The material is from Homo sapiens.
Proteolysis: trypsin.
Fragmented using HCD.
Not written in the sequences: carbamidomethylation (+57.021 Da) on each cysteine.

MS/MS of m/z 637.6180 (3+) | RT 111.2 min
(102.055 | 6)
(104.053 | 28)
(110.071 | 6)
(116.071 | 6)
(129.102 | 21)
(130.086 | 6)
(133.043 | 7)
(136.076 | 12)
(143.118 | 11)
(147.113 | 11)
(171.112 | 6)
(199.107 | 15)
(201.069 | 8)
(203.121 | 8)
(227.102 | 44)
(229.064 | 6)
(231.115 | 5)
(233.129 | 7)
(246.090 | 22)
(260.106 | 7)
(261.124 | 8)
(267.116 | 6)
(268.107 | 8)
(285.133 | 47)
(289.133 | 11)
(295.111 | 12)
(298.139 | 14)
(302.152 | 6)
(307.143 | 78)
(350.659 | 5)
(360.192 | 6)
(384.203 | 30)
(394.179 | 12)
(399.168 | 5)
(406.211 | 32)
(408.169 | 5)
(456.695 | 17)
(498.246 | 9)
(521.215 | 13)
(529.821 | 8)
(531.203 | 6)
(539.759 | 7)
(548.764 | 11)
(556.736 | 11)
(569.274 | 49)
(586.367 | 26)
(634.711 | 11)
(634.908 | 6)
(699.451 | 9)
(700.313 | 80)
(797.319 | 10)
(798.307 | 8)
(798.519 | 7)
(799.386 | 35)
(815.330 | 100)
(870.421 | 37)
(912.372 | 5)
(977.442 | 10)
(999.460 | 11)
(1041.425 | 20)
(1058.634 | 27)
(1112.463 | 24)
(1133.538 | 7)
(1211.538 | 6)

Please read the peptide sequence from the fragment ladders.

Precursor m/z = 637.6180, charge = 3+, neutral mass = 1909.832 Da.

Series: y; read from: C-terminus; start: water plus a proton (19.018):
y1 147.113: +128.095 = K
y2 307.143: +160.030 = C(+57.02)
y3 406.211: +99.068 = V
y4 569.274: +163.063 = Y
y6 799.386: +230.112 = a mass that would fit M + V
y7 870.421: +71.035 = A
y8 999.460: +129.039 = E
From: last y ion; to: whole peptide (MH+); difference: 911.38 = an unread stretch

b series read N-terminus first; origin at a proton (1.007):
b2 285.133: +284.126 = a mass that would fit F + H
b3 384.203: +99.070 = V
b4 498.246: +114.043 = N
b? 815.330: +317.084 = an unread stretch
b? 1041.425: +226.095 = a mass that would fit E + P
b? 1112.463: +71.038 = A
b? 1211.538: +99.075 = V

Given the precursor mass, the b ion at 815.330 and the y ion at 999.460 break bonds that are 97.06 apart: P
Given the precursor mass, the b ion at 1211.538 and the y ion at 569.274 break bonds that are 131.03 apart: M

Reading, N- to C-terminus: <284.126>VN<317.084>PEAVMYVCK (unresolved stretches are given as masses).

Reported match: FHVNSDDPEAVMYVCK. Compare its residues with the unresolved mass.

The gap of 284.126 is FH, calculated 284.127.
The gap of 317.084 is SDD, calculated 317.086.
Its calculated mass is 1909.834 Da, and the precursor gives 1909.832.

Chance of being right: 99%
Marked peaks: 102.055 [imm(E)], 104.053 [imm(M)], 110.071 [imm(H)], 129.102 [y1-H2O], 130.086 [y1-NH3], 133.043 [imm(C(cam))], 136.076 [imm(Y)], 143.118 [int AV-CO], 147.113 [y1], 171.112 [int AV], 199.107 [int PE-CO], 203.121 [int VM-CO], 227.102 [int PE], 231.115 [int VM], 260.106 [int VC], 267.116 [int MY-CO], 285.133 [b2], 289.133 [y2-H2O], 295.111 [int MY], 298.139 [int PEA], 302.152 [int AVM], 307.143 [y2], 350.659 [b6++], 384.203 [b3], 394.179 [int VMY], 399.168 [b7-H2O++], 406.211 [y3], 408.169 [b7++], 456.695 [b8++], 498.246 [b4], 521.215 [b9++], 539.759 [y9-H2O++], 548.764 [y9++], 556.736 [b10++], 569.274 [y4], 797.319 [b7-H2O], 798.307 [b7-NH3], 799.386 [y6], 815.330 [b7], 870.421 [y7], 999.460 [y8], 1041.425 [b9], 1112.463 [b10], 1211.538 [b11]